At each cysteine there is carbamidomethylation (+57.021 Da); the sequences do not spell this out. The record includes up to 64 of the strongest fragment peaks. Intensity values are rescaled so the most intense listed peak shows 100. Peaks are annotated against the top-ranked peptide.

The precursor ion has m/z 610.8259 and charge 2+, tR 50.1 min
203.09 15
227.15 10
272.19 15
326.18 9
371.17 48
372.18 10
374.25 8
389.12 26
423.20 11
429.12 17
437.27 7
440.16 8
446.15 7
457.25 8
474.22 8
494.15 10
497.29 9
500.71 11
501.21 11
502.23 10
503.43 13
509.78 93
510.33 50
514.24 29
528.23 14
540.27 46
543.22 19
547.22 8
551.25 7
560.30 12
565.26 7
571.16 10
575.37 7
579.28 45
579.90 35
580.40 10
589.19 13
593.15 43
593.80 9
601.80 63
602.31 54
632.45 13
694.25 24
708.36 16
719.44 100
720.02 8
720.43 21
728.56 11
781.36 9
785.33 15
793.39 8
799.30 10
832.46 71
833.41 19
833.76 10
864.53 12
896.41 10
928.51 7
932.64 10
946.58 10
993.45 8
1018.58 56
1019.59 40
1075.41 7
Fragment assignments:
- y3, 374.25
- y4, 503.43
- y5, 632.45
- y6, 719.44
- y7, 832.46
- y8, 1018.58
- y8^2+, 509.78
- y9^2+, 560.30
- b2, 203.09
- b3, 389.12
- b4, 502.23
- b5, 589.19
- b8, 946.58
- y9-H2O^2+, 551.25
- b3-H2O, 371.17
- b8-H2O, 928.51
- a4, 474.22
- precursor-H2O^2+, 601.80
- b3-H2O isotope, 372.18
- y7 isotope, 833.41
- y8 isotope, 1019.59
Proposed peptides:
1) TTWLSEEVKK (0.99)
PTMs: none
Elemental formula: C55H89N13O18
Calculated mass: 1219.6449 Da
Matched intensity: 48%
Bonds covered: 8 of 9
Protein match: Electron transfer flavoprotein subunit alpha (AB1Y20_009893, A0AB34K792)
Observed mass: 1219.637 Da

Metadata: The sample under study is from Prymnesium parvum. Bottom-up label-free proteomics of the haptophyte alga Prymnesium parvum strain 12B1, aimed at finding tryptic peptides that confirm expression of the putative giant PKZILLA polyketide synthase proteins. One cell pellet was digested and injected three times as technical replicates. Sample conditions: strain: 12B1; material: lyophilized cell pellet; extract: tryptic peptides (urea/SDS lysate). The sample was digested using trypsin. The instrument was Orbitrap Fusion, and the fragmentation method was CID. Expect fragment mass errors of up to 0.5 m/z.